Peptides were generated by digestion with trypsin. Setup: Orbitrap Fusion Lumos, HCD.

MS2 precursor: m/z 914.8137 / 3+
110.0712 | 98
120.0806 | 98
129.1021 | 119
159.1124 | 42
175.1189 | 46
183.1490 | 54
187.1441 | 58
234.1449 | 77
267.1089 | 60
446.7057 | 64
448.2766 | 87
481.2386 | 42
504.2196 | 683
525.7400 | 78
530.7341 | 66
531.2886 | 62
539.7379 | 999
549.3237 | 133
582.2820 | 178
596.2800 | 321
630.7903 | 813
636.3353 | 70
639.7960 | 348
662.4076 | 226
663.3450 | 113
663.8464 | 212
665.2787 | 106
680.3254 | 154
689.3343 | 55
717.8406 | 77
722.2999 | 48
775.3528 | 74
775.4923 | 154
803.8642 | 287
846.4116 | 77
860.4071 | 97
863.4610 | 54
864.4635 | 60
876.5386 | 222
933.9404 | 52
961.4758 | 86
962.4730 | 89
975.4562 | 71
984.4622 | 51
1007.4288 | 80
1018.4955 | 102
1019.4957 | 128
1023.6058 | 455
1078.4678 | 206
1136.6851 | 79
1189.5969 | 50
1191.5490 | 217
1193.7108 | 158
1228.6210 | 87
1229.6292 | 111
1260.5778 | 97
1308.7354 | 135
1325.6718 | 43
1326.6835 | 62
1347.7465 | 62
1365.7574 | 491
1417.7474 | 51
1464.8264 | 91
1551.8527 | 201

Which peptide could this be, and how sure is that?
HENFHGGLDAISVGDGLFTILTTLSK
Chance of being right: 90%

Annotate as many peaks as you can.
539.7379: b10++ | 630.7903: b12-H2O++ | 504.2196: b9++ | 1365.7574: y13+ | 1023.6058: y9+ | 639.7960: b12++ | 596.2800: b11++ | 803.8642: b16++ | 662.4076: y6+ | 876.5386: y8+ | 1191.5490: b11+ | 1078.4678: b10+ | 1551.8527: y15+ | 1193.7108: y11+ | 680.3254: b13-H2O++ | 775.4923: y7+ | 1308.7354: y12+ | 549.3237: y5+ | 129.1021: y1-H2O+ | 665.2787: b5+ | 110.0712: imm. H | 120.0806: imm. F | 1260.5778: b12-H2O+ | 860.4071: b17++ | 1464.8264: y14+ | 448.2766: y4+ | 1007.4288: b9+ | 1136.6851: y10+ | 234.1449: y2+ | 717.8406: b14++ | 775.3528: b15++ | 975.4562: b19-H2O++ | 530.7341: b10-H2O++ | 446.7057: b8++ | 1347.7465: y13-H2O+ | 267.1089: b2+ | 689.3343: b13++ | 933.9404: b18++ | 984.4622: b19++ | 1189.5969: b23-H2O++ | 722.2999: b6+